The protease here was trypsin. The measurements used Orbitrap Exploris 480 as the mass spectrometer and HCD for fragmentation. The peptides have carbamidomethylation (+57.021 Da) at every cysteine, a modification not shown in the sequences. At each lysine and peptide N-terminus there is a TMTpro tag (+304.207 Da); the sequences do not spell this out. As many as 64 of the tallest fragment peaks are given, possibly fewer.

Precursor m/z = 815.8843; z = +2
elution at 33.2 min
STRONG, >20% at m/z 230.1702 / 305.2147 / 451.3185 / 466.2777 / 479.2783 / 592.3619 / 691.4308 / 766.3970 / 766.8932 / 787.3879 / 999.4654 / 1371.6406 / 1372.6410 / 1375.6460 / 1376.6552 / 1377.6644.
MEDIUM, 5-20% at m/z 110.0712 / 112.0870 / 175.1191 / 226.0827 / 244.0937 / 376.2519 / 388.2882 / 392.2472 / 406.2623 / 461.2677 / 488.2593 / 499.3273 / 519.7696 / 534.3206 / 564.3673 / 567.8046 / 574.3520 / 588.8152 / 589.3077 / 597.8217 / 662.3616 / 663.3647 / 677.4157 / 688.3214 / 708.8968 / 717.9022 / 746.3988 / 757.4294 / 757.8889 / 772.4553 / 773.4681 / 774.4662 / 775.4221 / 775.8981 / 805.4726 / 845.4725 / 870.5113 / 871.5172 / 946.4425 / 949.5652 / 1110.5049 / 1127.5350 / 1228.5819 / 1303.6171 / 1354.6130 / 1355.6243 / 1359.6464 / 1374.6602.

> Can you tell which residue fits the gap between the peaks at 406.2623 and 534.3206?
A difference of 128.0583 is observed; it matches glutamine (Q), residue mass 128.0586.

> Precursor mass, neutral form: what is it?
1629.754 Da, where the mass equals 2 times (m/z − 1.00728).

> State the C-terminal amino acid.
R (arginine).

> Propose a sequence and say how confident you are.
TQPDVMS(ph)QNAR
How sure: secure, 99%

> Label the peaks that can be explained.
[(175.1191, "y1"), (488.2593, "y4"), (406.2623, "b1"), (534.3206, "b2"), (746.3988, "b4"), (845.4725, "b5"), (688.3214, "y6-98"), (787.3879, "y7-98"), (999.4654, "y9-98"), (1127.5350, "y10-98"), (766.8932, "precursor-98(2+)"), (112.0870, "immonium R-17"), (305.2147, "tag ion")]

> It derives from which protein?
Serine/threonine-protein kinase SMG1 (SMG1, Q96Q15), residues 3550 to 3560.

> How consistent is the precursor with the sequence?
Calculated m/z: 815.8826; error: +2.1 ppm.

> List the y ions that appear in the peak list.
y1 and y4.